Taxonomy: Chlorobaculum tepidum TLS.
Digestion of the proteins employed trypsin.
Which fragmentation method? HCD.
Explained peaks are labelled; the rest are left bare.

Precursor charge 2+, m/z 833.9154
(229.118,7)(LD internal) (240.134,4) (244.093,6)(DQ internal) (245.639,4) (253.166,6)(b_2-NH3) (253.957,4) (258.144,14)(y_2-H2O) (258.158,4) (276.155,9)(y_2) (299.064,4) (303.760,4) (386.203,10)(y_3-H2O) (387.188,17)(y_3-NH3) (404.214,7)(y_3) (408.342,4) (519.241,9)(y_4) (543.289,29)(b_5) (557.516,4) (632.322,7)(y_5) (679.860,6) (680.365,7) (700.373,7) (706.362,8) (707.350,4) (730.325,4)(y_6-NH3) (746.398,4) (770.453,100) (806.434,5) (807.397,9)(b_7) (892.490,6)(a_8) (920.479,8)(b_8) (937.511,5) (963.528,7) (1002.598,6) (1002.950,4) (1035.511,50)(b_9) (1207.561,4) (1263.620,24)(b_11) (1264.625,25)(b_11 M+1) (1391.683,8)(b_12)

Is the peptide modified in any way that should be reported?
Nope.

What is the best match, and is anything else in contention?
1. LRGTDYTLDIDQEK	99%